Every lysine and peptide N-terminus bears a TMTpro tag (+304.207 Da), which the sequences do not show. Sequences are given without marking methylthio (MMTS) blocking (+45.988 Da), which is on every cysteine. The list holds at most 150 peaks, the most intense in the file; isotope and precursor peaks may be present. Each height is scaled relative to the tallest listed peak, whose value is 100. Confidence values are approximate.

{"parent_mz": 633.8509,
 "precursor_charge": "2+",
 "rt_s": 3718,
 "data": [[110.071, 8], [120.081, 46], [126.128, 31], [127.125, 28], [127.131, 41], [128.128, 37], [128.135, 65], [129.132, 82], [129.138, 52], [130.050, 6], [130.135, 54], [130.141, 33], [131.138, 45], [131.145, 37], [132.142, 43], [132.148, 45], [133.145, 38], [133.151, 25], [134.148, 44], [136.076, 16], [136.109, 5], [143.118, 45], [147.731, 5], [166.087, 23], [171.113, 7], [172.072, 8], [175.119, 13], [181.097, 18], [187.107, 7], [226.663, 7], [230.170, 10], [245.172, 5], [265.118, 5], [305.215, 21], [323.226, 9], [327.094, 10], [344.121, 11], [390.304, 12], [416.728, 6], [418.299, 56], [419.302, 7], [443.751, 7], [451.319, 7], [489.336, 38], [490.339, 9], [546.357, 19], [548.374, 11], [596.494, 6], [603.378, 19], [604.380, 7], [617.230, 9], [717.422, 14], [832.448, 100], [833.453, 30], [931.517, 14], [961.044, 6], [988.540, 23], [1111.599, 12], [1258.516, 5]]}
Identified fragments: {"832.448": "b6", "129.132": "reporter ion", "128.135": "reporter ion", "418.299": "b1", "130.135": "reporter ion", "129.138": "reporter ion", "120.081": "imm F", "132.148": "reporter ion", "131.138": "reporter ion", "143.118": "GI-CO internal", "134.148": "reporter ion", "132.142": "reporter ion", "127.131": "reporter ion", "133.145": "reporter ion", "489.336": "b2", "128.128": "reporter ion", "131.145": "reporter ion", "130.141": "reporter ion", "126.128": "reporter ion", "833.453": "b6+i", "127.125": "reporter ion", "133.151": "reporter ion", "166.087": "y1", "988.540": "b8", "305.215": "cleaved tag", "546.357": "b3", "603.378": "b4", "717.422": "b5", "931.517": "b7", "390.304": "a1", "344.121": "GGND internal", "490.339": "b2+i", "172.072": "GN internal", "419.302": "b1+i", "604.380": "b4+i", "171.113": "GI internal"}
Best match: LAGGNDVGIF
Reliability: secure, 99%
Modifications: only the fixed ones
Calculated monoisotopic mass: 1265.6940 Da
Precursor error: -5.4 ppm
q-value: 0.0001
Residues whose order the peaks leave open: none

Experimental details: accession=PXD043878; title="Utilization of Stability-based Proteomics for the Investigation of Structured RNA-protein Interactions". The sample was obtained from Homo sapiens. Sample details: strain: LNCaP; material: nuclear lysate. Proteins were digested with trypsin. The instrument in this experiment was Orbitrap Exploris 480; ions were fragmented by HCD.